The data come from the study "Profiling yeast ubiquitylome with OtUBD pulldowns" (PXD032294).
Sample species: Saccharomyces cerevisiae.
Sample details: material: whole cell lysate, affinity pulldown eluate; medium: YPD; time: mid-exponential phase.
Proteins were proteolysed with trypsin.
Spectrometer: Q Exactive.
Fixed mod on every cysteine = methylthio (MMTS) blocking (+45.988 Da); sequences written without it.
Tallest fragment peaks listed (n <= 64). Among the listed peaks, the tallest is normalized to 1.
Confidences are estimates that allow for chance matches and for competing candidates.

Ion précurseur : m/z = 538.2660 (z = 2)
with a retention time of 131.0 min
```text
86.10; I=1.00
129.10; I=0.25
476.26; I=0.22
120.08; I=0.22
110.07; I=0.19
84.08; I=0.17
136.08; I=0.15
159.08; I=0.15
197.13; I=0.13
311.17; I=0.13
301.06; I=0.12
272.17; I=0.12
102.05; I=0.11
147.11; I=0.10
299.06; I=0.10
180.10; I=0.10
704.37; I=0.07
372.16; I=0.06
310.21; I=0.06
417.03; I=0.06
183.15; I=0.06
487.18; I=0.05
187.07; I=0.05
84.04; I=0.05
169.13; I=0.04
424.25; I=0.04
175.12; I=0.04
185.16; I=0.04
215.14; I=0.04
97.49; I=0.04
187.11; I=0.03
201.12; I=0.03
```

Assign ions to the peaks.
y1 175.12, y2 272.17, y4 476.26, y6 704.37, b3 372.16, b4 487.18, a1 84.04, a2 197.13, Imm-L/I 86.10, Imm-F 120.08

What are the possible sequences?
1. [-17.0265]-QLM[+15.9949]DLGFPR, 99%

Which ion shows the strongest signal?
mz=86.10; ion=Imm-L/I; description=the immonium ion of leucine or isoleucine

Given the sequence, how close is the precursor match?
That is an error of +0.6 ppm, since the calculated m/z is 538.2657.

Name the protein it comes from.
DNA damage-inducible protein 1 (DDI1, P40087), residues 397 to 405.